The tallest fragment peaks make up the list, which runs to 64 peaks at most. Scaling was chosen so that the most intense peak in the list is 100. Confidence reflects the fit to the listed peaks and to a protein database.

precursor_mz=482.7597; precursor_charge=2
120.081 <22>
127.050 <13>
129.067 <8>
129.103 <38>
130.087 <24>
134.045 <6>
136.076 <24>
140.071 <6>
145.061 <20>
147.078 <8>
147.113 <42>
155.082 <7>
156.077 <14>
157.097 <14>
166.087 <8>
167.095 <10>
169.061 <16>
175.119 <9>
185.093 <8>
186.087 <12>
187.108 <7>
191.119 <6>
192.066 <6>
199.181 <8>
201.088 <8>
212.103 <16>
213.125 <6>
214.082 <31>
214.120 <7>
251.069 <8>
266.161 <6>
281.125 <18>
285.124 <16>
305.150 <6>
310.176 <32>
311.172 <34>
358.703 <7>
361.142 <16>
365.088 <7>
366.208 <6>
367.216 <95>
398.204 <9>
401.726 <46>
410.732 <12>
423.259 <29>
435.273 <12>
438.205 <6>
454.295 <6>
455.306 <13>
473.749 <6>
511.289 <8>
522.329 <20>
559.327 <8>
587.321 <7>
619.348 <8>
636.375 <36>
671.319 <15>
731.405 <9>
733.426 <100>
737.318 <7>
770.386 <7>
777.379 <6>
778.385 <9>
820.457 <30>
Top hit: GSSPNVLYK - 99%
Mods: none; Bonds covered: 7 of 8; Protein match: DNA, SC001 (AO090001000406, Q2UND8); Organism: Aspergillus oryzae; Observed mass: 963.505 Da; Peptide ends: one end was not made by the enzyme
Matched peaks: 127.050 b2-H2O+; 129.103 y1-H2O+; 130.087 y1-NH3+; 136.076 imm Y; 145.061 b2+; 147.113 y1+; 157.097 int SP-CO; 185.093 int SP; 212.103 int PN; 214.082 b3-H2O+; 214.120 int NV; 310.176 y2+; 311.172 int PNV; 358.703 y6-NH3++; 367.216 y6++; 398.204 int SPNV; 401.726 y7-H2O++; 410.732 y7++; 423.259 y3+; 473.749 prec-H2O++; 522.329 y4+; 587.321 int PNVLY; 619.348 y5-NH3+; 636.375 y5+; 733.426 y6+; 820.457 y7+

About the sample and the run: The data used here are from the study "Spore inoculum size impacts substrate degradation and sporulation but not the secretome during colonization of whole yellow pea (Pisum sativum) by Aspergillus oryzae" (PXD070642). The study covers Lathyrus oleraceus and Aspergillus oryzae RIB40. Proteins were subjected to digestion with trypsin. The data come from Orbitrap Exploris 480.